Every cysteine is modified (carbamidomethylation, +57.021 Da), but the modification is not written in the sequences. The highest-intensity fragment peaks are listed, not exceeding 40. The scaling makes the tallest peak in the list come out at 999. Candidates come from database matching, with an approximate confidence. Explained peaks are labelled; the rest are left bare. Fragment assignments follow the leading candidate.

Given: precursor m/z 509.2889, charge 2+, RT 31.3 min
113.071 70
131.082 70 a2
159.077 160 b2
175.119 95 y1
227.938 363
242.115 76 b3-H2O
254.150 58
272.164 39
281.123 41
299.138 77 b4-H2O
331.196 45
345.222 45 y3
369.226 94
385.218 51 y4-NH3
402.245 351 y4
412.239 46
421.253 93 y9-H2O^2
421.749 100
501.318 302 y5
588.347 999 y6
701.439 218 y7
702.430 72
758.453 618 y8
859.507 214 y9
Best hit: ASTGLSVGGIR
Confidence: secure, 99%
Error: +1.8 ppm | Cleavages seen: 8 of 10 | From protein: FAD-dependent oxidoreductase domain-containing protein 1 (Foxred1, G5AXW7) | Protein positions: 106-116 | Stretches of unproven order: A1-S2, G9-I10

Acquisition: Species listed for the study: Mus musculus and Heterocephalus glaber. The study asks how naked mole-rat hearts handle glycogen under anoxia and whether amylase protein is present in naked mole-rat and mouse organs. Heart, liver and brain homogenates from both species were separated by SDS-PAGE, and bands in the expected amylase size ranges were excised and analysed by proteomics to verify amylase. Conditions of this sample: extract: in-gel tryptic digest. The proteins underwent trypsin digestion. MS/MS on Orbitrap Exploris 480, fragmentation by HCD.